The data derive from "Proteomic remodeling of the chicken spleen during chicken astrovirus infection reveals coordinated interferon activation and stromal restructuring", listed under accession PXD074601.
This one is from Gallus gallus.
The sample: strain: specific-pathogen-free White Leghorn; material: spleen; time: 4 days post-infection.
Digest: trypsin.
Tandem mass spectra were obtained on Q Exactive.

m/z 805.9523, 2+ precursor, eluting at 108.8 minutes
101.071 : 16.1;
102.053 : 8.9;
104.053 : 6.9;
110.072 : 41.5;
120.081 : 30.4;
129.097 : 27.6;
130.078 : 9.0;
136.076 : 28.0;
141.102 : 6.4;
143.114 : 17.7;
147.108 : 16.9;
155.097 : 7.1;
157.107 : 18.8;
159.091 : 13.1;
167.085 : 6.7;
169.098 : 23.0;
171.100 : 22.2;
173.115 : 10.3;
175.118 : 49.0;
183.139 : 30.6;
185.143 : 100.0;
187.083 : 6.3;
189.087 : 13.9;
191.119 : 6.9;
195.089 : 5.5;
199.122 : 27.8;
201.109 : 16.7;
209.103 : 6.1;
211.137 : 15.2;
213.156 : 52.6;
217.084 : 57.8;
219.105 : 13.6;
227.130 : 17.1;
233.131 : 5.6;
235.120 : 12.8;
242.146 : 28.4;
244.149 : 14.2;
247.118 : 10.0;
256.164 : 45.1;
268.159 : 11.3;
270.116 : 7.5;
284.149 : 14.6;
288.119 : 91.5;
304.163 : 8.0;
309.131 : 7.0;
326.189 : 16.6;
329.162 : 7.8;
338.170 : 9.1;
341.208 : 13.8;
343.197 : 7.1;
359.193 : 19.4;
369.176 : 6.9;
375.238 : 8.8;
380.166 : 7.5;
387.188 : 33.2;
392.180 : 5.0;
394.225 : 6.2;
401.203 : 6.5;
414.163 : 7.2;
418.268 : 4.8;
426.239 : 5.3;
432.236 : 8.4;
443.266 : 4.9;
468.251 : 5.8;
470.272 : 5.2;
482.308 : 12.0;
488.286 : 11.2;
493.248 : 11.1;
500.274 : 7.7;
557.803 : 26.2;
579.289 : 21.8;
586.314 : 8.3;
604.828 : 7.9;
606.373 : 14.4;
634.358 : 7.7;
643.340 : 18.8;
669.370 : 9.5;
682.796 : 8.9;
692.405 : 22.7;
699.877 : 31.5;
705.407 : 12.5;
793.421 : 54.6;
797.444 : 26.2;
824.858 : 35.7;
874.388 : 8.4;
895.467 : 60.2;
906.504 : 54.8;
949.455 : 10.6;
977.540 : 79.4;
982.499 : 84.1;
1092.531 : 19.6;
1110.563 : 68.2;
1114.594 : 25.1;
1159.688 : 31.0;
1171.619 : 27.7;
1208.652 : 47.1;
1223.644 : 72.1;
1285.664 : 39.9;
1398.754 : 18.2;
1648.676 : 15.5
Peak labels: 101.07 -> imm(Q); 110.07 -> imm(H); 120.08 -> imm(F); 157.11 -> y1-H2O; 175.12 -> y1; 213.16 -> b2; 304.16 -> y2; 309.13 -> internal-NGH; 380.17 -> internal-NGHA; 557.80 -> y9^2+; 579.29 -> y4; 586.31 -> y10^2+; 606.37 -> a6; 634.36 -> b6; 643.34 -> y11^2+; 699.88 -> y12^2+; 705.41 -> b7; 793.42 -> y6; 797.44 -> parent-NH3^2+; 906.50 -> y7; 977.54 -> y8; 1114.59 -> y9; 1171.62 -> y10; 1285.66 -> y11; 1398.75 -> y12
Putative IDs:
1. LVINGHAITIFQER (confident, 99%)
Modifications: none
Chemical formula: C73H119N21O20
Precursor mass error: -2.5 ppm
Bond coverage: 10 of 13
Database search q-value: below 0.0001
Precursor neutral mass: 1609.890 Da
Order not shown by the fragments: L1-V2, T9-I10, F11-Q12